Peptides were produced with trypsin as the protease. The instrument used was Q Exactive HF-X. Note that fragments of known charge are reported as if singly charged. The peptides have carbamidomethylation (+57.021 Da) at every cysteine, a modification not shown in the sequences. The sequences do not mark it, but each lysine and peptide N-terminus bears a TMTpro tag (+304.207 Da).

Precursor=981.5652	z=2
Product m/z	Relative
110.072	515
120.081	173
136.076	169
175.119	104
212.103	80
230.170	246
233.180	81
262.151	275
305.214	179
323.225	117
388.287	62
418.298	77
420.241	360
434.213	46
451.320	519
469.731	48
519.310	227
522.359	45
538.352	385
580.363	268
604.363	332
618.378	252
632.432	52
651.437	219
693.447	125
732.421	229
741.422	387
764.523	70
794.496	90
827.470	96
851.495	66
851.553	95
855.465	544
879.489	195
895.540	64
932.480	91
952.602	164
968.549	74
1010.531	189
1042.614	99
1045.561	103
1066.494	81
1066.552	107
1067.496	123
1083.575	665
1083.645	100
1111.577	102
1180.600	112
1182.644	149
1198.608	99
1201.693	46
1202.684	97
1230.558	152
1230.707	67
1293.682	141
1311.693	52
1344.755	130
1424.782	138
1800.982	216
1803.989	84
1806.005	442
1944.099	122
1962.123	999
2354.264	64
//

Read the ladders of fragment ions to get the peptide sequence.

The uncharged mass of the precursor at m/z 981.5652 (2+) is 1961.116 Da.

y ions in order from the C-terminus, measured from water plus a proton (19.018):
y1 451.320: +432.302 = K(+304.21)
y2 538.352: +87.032 = S
y3 651.437: +113.085 = L/I
y4 764.523: +113.086 = L/I
y5 851.553: +87.030 = S
y6 952.602: +101.049 = T
y7 1083.645: +131.043 = M
y8 1230.707: +147.062 = F
y9 1344.755: +114.048 = N
Gap from the last y ion to MH+: 617.37 = an open gap

b series, read from the N-terminus, beginning at a proton (1.007):
b1 420.241: +419.234 = D with the terminal +304.21
b2 519.310: +99.069 = V
b3 618.378: +99.068 = V
b4 732.421: +114.043 = N
b5 879.489: +147.068 = F
b6 1010.531: +131.042 = M
b7 1111.577: +101.046 = T
b8 1198.608: +87.031 = S
b9 1311.693: +113.085 = L/I
b10 1424.782: +113.089 = L/I
What remains between the final b ion and the whole peptide (MH+, less water)? 519.33 = possibly K(+304.21) + S (order not shown)

Assigned peptide DVVNFMTSLISK, theoretical mass 1961.115 Da. These steps cannot tell L from I.

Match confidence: 0.99
Peak annotations: immonium F 120.081 | whole tag 305.214 | b(1) 420.241 | y(1) 451.320 | b(2) 519.310 | y(2) 538.352 | b(3) 618.378 | y(3) 651.437 | b(4) 732.421 | y(4) 764.523 | a(5) 851.495 | y(5) 851.553 | b(5) 879.489 | y(6) 952.602 | b(6) 1010.531 | y(7) 1083.645 | b(7) 1111.577 | b(8)-H2O 1180.600 | b(8) 1198.608 | y(8) 1230.707 | b(9)-H2O 1293.682 | b(9) 1311.693 | y(9) 1344.755 | b(10) 1424.782 | precursor 1962.123